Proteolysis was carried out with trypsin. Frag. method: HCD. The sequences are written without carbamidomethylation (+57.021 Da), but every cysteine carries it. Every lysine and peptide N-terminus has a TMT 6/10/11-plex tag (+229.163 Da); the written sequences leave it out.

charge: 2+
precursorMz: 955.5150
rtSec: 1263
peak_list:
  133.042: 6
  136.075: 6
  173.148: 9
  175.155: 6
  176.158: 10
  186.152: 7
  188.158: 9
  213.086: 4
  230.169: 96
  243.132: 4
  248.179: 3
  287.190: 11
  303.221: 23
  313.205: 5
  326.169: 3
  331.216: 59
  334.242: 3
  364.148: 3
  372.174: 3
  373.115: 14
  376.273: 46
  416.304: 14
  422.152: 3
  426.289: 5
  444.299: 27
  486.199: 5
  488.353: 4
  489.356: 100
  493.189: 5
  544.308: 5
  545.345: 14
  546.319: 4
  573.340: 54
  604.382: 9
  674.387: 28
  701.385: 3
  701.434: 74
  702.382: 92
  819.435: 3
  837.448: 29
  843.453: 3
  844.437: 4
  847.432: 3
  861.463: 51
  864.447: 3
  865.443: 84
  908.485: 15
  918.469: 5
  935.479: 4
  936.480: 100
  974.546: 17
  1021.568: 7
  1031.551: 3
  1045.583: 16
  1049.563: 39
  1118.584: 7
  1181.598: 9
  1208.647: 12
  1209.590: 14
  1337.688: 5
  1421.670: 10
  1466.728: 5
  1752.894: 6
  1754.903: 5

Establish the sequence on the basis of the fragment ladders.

Charge 2+ and m/z 955.5150 put the neutral mass of the precursor at 1909.015 Da.

y ions, from the C-terminus, starting at water plus a proton (19.018):
y1 376.273: +357.255 = K(+229.16)
y2 489.356: +113.083 = L/I
y3 604.382: +115.026 = D
y4 701.434: +97.052 = P
y5 861.463: +160.029 = C(+57.02)
y6 974.546: +113.083 = L/I
y7 1045.583: +71.037 = A
y8 1208.647: +163.064 = Y
y9 1337.688: +129.041 = E
y10 1466.728: +129.040 = E
Interval from the last y ion to the full peptide (MH+): 443.29 = possibly L/I + T, after taking off the terminal +229.16

We read the b series from the N-terminus, starting from a proton (1.007):
b1 331.216: +330.209 = T with the terminal +229.16
b2 444.299: +113.083 = L/I
b3 573.340: +129.041 = E
b4 702.382: +129.042 = E
b5 865.443: +163.061 = Y
b6 936.480: +71.037 = A
b7 1049.563: +113.083 = L/I
b8 1209.590: +160.027 = C(+57.02)
b10 1421.670: +212.080 = possibly D + P
From the end of the b ladder to the whole peptide (MH+, less water): 470.34 = possibly K(+229.16) + L/I

Matched to TIEEYAICPDLK, 1909.027 Da calc. These steps cannot tell L from I.

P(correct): 0.99
Matched peaks:
b6: 936.48
y2: 489.36
tag ion: 230.17
b4: 702.38
b5: 865.44
y4: 701.43
b1: 331.22
b3: 573.34
y5: 861.46
y1: 376.27
b7: 1049.56
a5: 837.45
a4: 674.39
b2: 444.30
a1: 303.22
y6: 974.55
y7: 1045.58
a6: 908.49
b8: 1209.59
a2: 416.30
internal CPD: 373.12
a3: 545.35
y8: 1208.65
b10: 1421.67
a8: 1181.60
y3: 604.38
a7: 1021.57
imm C(cam): 133.04
imm Y: 136.08
b6-H2O: 918.47
internal ICPD: 486.20
y10: 1466.73
internal EEYA: 493.19
b2-H2O: 426.29
y9: 1337.69
internal PD: 213.09
y5-NH3: 844.44
internal IE: 243.13
internal IEE: 372.17
internal PDL: 326.17
internal EEY: 422.15
b5-H2O: 847.43
internal EYA: 364.15
b7-H2O: 1031.55
y5-H2O: 843.45